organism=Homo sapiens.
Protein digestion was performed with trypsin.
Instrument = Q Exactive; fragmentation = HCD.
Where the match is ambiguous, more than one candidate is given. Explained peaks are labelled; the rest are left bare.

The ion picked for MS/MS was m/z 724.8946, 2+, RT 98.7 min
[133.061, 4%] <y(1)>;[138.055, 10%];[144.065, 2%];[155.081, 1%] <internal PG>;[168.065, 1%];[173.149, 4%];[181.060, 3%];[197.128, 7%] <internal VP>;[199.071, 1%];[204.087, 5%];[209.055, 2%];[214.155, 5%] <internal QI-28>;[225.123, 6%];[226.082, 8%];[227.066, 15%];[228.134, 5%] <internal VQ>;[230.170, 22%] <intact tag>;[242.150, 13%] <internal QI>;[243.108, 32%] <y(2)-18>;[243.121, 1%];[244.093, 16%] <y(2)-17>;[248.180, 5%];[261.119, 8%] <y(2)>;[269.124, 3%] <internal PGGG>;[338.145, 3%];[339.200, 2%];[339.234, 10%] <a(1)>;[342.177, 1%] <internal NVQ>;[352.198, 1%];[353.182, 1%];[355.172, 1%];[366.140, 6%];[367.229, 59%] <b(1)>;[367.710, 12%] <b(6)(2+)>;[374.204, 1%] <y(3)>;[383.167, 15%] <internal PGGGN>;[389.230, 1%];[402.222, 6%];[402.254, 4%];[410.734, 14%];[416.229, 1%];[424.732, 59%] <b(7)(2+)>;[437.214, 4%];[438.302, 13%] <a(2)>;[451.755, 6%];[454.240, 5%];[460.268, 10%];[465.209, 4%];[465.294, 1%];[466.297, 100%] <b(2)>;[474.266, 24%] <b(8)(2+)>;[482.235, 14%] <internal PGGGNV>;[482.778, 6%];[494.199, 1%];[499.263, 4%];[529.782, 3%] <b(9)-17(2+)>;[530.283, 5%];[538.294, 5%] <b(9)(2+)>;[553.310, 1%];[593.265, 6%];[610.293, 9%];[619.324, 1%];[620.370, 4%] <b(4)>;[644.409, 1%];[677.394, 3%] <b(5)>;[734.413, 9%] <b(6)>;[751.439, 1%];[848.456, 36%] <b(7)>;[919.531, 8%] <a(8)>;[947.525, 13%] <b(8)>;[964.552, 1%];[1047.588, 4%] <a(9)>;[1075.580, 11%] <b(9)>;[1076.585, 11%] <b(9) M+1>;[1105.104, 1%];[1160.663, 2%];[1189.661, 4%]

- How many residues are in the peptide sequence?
  12 amino acid residues.

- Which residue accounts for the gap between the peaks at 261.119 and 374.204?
  The residue matching the gap of 113.085 is leucine or isoleucine (L/I), residue mass 113.084.

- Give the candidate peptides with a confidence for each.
  [TMT6plex]-HVPGGGNVQIQN 0.99

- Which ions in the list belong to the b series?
  b1, b2, b4, b5, b6, b7, b8 and b9.

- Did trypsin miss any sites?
  No.

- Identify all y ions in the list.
  y1, y2 and y3.

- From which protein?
  Microtubule-associated protein 4 (MAP4, P27816), residues 1016 to 1027.